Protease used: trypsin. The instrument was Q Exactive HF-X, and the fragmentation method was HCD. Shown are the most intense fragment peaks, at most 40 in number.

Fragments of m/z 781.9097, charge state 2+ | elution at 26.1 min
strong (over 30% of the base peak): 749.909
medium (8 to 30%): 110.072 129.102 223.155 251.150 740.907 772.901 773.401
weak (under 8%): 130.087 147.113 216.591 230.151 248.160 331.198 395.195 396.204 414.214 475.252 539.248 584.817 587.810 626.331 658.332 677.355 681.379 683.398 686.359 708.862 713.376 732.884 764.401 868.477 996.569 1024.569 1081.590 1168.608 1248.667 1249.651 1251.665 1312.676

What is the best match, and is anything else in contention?
HLYLRGGAGVGSM(ox)TK
Chance of being right: 99%

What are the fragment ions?
y1 147.11, y2 248.16, y3 395.20, y5 539.25, y13 1312.68, y14^2 713.38, b2 251.15, b3 414.21, b5 683.40, b8 868.48, b10 1024.57, b11 1081.59, b12^2 584.82, b13^2 658.33, b14^2 708.86, y1-18 129.10, y1-17 130.09, y2-18 230.15, y3-64 331.20, y5-64 475.25, y13-64 1248.67, y14-64^2 681.38, b3-18 396.20, b13-64 1251.67, a2 223.16, a10 996.57, prec-64^2 749.91, prec-18^2 772.90, prec-17^2 773.40, immonium H 110.07